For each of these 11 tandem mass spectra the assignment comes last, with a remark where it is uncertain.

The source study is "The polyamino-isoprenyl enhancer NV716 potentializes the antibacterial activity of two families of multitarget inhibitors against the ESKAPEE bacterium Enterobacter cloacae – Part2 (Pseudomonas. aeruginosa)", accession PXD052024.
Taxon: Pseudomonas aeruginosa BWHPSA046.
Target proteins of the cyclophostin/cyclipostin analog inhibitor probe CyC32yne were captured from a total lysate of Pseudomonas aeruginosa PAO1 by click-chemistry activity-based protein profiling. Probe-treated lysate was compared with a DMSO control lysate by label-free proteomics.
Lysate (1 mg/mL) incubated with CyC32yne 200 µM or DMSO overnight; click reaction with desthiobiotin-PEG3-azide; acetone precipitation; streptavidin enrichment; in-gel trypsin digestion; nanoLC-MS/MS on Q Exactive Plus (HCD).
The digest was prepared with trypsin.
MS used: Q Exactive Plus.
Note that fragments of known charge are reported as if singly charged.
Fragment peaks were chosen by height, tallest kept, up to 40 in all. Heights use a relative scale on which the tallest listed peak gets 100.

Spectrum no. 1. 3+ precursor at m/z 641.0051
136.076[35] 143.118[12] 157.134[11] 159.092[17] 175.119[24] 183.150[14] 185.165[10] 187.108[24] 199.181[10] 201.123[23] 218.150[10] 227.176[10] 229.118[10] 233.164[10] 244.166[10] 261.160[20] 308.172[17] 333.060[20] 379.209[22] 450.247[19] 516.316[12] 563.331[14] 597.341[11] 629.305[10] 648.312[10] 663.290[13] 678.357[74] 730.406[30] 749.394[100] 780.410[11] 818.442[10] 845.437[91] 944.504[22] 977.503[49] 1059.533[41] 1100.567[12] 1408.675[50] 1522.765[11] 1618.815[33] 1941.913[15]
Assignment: IH(cam)AALDALDVDDVNALAK
Confidence: tentative
Alternative assignments: (cam)-IHAALDALDVDDVNALAK (doubtful)
The fragments leave the site open.
Neutral mass: 1919.993 Da
Fragment assignments under the best match: 749.39 = b7 | 845.44 = y8 | 678.36 = b6 | 977.50 = b9 | 1059.53 = y10 | 730.41 = y7 | 201.12 = y2-NH3 | 379.21 = b3 | 944.50 = y9 | 450.25 = b4 | 308.17 = b2 | 563.33 = b5 | 516.32 = y5 | 218.15 = y2 | 229.12 = internal-LD

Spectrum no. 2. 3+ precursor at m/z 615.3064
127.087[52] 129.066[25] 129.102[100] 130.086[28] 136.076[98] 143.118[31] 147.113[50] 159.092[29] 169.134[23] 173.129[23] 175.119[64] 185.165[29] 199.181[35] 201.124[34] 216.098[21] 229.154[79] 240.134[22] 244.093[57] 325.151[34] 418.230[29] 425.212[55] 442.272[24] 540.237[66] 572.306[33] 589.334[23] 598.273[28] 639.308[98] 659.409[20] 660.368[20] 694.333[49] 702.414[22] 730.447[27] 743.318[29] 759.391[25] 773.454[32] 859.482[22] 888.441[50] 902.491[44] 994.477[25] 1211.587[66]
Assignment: AGDLDEAAAQEALK(carb)AAEK
Confidence: fairly confident
Alternative assignments: none
Molecular formula: C76H126N22O31
Monoisotopic mass: 1842.8959 Da
Matched intensity: 30%
Organism: Pseudomonas aeruginosa
Neutral mass: 1842.897 Da
Fragment assignments: 129.10 = y1-H2O | 244.09 = b3 | 147.11 = y1 | 902.49 = y8 | 572.31 = y5-NH3 | 773.45 = y7 | 743.32 = b8 | 418.23 = y4 | 130.09 = y1-NH3 | 129.07 = b2 | 589.33 = y5 | 702.41 = y6 | 216.10 = a3

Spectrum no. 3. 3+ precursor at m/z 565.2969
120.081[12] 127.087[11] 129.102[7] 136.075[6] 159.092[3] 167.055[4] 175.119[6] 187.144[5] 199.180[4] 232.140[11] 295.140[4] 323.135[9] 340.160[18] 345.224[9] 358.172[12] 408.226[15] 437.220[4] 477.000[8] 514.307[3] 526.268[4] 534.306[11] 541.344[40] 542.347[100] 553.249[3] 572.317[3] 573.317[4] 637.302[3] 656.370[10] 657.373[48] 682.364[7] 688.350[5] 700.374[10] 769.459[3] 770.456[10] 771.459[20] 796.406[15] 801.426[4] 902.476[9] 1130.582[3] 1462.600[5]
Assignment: WRLPENPTGEAK(carb)PR
Confidence: doubtful
Alternative assignments: none
Neutral mass: 1692.869 Da
Fragment assignments: 796.41 = b6 | 700.37 = y6 | 682.36 = b5 | 175.12 = y1 | 526.27 = b9++ | 801.43 = y7 | 159.09 = imm(W) | 514.31 = y4

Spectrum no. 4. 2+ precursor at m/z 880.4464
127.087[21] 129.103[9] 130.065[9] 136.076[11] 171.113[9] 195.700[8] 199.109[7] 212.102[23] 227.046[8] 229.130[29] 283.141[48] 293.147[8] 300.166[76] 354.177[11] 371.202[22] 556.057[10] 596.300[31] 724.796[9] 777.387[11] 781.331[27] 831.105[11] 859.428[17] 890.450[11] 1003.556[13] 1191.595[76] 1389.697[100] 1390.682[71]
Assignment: GK(carb)AAPTPGDYQELLEK
Confidence: doubtful
Alternative assignments: none
Neutral mass: 1758.878 Da
Fragment assignments: 1389.70 = y12 | 1191.60 = y10 | 300.17 = b3 | 283.14 = b3-NH3 | 596.30 = y10++ | 229.13 = b2 | 212.10 = b2-NH3 | 371.20 = b4 | 136.08 = imm(Y) | 354.18 = b4-NH3 | 129.10 = y1-H2O | 171.11 = internal-PT-CO | 199.11 = internal-PT

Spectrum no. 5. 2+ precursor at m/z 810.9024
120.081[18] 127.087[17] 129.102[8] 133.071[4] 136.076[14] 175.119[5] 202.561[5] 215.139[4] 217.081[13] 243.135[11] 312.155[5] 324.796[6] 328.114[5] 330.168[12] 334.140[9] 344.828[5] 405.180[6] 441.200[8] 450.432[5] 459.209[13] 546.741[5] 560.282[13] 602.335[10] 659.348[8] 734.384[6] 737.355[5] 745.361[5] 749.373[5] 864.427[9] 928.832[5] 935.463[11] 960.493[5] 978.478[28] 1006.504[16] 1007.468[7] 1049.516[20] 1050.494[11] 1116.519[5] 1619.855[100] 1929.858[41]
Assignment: LESEIANFDQK(carb)QR
Confidence: fairly confident
Alternative assignments: none
Molecular formula: C68H109N21O25
Monoisotopic mass: 1619.7903 Da
Matched intensity: 31%
Organism: Pseudomonas aeruginosa
Neutral mass: 1619.790 Da
Fragment assignments: 978.48 = y7 | 1049.52 = y8 | 120.08 = imm(F) | 459.21 = b4 | 330.17 = b3 | 243.14 = b2 | 602.34 = y4 | 864.43 = y6 | 441.20 = b4-H2O | 745.36 = y12-H2O++ | 175.12 = y1 | 312.16 = b3-H2O | 215.14 = a2

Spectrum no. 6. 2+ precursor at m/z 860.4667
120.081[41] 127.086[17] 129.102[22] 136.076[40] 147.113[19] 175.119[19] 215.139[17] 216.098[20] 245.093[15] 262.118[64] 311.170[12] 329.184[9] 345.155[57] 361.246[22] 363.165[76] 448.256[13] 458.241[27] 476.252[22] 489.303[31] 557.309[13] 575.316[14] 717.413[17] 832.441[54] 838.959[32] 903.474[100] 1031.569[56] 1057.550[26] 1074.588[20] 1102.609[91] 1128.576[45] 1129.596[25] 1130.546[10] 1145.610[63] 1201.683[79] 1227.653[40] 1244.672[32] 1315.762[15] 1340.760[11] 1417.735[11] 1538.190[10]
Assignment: FNTLVAK(carb)ADEVQTLK
Confidence: fairly confident
Alternative assignments: none
Molecular formula: C76H126N20O25
Monoisotopic mass: 1718.9203 Da
Matched intensity: 69%
Organism: Pseudomonas aeruginosa
Neutral mass: 1718.919 Da
Fragment assignments: 903.47 = y8 | 363.17 = b3 | 262.12 = b2 | 1145.61 = y10 | 345.16 = b3-H2O | 832.44 = y7 | 1128.58 = y10-NH3 | 120.08 = imm(F) | 1227.65 = y11-NH3 | 1244.67 = y11 | 489.30 = y4 | 458.24 = b4-H2O | 1057.55 = y9-NH3 | 129.10 = y1-H2O | 476.25 = b4 | 361.25 = y3 | 216.10 = internal-NT | 1074.59 = y9 | 147.11 = y1 | 215.14 = internal-TL | 717.41 = y6 | 245.09 = b2-NH3 | 575.32 = b5 | 557.31 = b5-H2O | 448.26 = a4 | 311.17 = internal-NTL-H2O | 1340.76 = y12-NH3 | 329.18 = internal-NTL

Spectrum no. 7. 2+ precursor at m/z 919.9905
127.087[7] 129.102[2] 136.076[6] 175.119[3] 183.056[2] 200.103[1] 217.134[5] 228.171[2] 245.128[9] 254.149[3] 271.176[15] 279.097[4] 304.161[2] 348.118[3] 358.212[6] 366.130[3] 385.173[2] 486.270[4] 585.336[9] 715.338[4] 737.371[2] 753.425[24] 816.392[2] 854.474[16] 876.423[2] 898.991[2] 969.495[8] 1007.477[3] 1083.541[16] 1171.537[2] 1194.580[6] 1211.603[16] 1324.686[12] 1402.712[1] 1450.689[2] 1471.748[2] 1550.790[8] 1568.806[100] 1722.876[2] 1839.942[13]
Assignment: VK(carb)PFLQNDTPAPAIER
Confidence: fairly confident
Alternative assignments: none
Molecular formula: C82H131N23O25
Monoisotopic mass: 1837.9686 Da
Matched intensity: 82%
Neutral mass: 1837.966 Da
Fragment assignments: 1568.81 = y14 | 753.43 = y7 | 1083.54 = y10 | 1211.60 = y11 | 854.47 = y8 | 271.18 = b2 | 1324.69 = y12 | 585.34 = y5 | 245.13 = internal-PF | 1550.79 = y14-H2O | 969.50 = y9 | 358.21 = internal-PFL | 1194.58 = y11-NH3 | 217.13 = internal-PF-CO | 486.27 = internal-PFLQ | 715.34 = internal-PFLQND | 175.12 = y1 | 254.15 = b2-NH3 | 304.16 = y2 | 1722.88 = y15-NH3 | 1471.75 = y13 | 385.17 = internal-DTPA

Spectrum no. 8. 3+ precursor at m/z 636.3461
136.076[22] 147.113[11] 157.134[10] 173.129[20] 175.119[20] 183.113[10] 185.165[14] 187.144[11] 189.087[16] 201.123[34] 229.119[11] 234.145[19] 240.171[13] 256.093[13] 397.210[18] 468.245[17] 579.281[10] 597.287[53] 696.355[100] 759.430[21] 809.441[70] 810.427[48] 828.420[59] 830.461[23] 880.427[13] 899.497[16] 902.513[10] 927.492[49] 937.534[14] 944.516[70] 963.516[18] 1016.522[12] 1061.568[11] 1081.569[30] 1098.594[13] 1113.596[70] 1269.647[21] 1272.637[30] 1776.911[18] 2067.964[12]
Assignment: no peptide assigned
Neutral mass: 1906.016 Da

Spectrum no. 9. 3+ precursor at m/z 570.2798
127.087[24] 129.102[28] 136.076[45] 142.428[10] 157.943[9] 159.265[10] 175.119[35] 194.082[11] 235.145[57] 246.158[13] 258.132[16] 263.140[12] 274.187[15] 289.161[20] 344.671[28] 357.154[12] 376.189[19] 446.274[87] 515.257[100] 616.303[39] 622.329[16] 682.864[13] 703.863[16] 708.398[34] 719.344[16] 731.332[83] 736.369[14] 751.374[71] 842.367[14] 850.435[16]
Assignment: INH(cam)TVEVQDTPENR
Confidence: tentative
Alternative assignments: (cam)-INHTVEVQDTPENR (doubtful)
The fragments leave the site open.
Neutral mass: 1707.818 Da
Fragment assignments under the best match: 515.26 = y4 | 731.33 = y6 | 751.37 = b6 | 616.30 = y5 | 175.12 = y1 | 289.16 = y2 | 376.19 = b6++ | 850.44 = b7 | 258.13 = y4++ | 622.33 = b5 | 842.37 = y7-NH3

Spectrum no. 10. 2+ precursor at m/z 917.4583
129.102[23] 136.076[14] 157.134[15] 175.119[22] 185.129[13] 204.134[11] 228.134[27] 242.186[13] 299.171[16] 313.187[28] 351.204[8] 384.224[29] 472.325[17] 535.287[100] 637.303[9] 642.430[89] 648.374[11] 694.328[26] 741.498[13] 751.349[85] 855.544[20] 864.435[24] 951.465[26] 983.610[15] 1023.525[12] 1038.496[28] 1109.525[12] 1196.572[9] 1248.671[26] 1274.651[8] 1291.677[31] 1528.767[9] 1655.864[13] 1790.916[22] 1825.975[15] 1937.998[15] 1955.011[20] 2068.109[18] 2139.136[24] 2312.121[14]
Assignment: INAEDPK(carb)NNFLPSFGK
Confidence: fairly confident
Alternative assignments: none
Molecular formula: C82H124N22O26
Monoisotopic mass: 1832.9057 Da
Matched intensity: 27%
Neutral mass: 1832.902 Da
Fragment assignments: 535.29 = y5 | 1291.68 = y11 | 228.13 = b2 | 129.10 = y1-H2O | 299.17 = b3 | 1023.53 = y9 | 648.37 = y6 | 204.13 = y2 | 1274.65 = y11-NH3 | 351.20 = y3

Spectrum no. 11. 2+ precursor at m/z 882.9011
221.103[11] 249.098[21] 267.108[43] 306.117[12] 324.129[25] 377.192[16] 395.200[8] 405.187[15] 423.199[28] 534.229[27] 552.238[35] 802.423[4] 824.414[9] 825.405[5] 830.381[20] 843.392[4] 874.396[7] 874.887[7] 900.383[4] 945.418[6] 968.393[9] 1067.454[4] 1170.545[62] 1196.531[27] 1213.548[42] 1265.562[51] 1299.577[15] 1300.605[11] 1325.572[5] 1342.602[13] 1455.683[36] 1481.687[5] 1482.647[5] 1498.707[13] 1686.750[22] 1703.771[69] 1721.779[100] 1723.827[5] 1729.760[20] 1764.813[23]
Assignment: EHGVEPK(carb)DFNSYGSR
Confidence: fairly confident
Alternative assignments: none
Molecular formula: C75H109N23O27
Monoisotopic mass: 1763.7863 Da
Matched intensity: 48%
Organism: Pseudomonas aeruginosa
Neutral mass: 1763.788 Da
Fragment assignments: 1265.56 = b11-H2O | 267.11 = b2 | 1213.55 = y10 | 552.24 = b5 | 423.20 = b4 | 534.23 = b5-H2O | 1196.53 = b10 | 324.13 = b3 | 249.10 = b2-H2O | 830.38 = y7 | 405.19 = b4-H2O | 1342.60 = y11 | 1498.71 = y13 | 306.12 = b3-H2O | 395.20 = a4 | 874.40 = parent-NH3++ | 945.42 = y8 | 1325.57 = y11-NH3 | 1481.69 = y13-NH3